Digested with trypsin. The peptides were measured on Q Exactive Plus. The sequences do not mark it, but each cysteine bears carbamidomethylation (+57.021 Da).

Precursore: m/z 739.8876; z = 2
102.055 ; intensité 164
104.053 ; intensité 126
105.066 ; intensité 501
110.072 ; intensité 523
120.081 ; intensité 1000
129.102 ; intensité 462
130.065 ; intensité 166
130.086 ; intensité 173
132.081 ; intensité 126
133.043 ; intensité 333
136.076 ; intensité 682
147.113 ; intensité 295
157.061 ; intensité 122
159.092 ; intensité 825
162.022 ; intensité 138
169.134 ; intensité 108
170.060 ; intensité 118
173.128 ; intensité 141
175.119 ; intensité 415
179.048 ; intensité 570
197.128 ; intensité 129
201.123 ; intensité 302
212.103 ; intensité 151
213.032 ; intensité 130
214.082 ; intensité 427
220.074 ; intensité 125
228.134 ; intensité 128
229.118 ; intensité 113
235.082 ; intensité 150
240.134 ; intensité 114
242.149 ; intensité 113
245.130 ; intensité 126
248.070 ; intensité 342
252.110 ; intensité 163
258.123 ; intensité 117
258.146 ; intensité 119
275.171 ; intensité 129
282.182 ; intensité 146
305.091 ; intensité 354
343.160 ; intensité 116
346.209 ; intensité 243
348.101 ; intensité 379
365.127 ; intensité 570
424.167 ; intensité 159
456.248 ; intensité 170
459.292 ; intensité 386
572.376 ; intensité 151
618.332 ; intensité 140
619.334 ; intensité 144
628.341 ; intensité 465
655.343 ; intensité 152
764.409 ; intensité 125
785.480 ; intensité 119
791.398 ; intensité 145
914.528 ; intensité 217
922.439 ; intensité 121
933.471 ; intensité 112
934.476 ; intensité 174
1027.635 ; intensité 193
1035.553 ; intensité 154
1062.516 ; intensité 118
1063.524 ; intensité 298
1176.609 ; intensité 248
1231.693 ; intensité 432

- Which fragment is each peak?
  y1 at 147.113, y2 at 275.171, y3 at 346.209, y4 at 459.292, y5 at 572.376, y7 at 785.480, y8 at 914.528, y11 at 1231.693, b2 at 248.070, b3 at 305.091, y1-H2O at 129.102, y1-NH3 at 130.086, y2-NH3 at 258.146, a2 at 220.074, int ENV at 343.160, int CGF at 365.127, int LENV at 456.248, imm. E at 102.055, imm. F at 120.081, imm. C(cam) at 133.043

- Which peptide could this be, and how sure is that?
  SCGFLENVILAQK (confidence 99%)

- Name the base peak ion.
  Ion imm. F is the peak at m/z 120.081: the immonium ion of phenylalanine.

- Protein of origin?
  Glucagon-like peptide 1 receptor (JEQ12_010328, A0A835ZPZ8), residues 1766 to 1778; the same sequence is also encoded elsewhere (other genes: 1).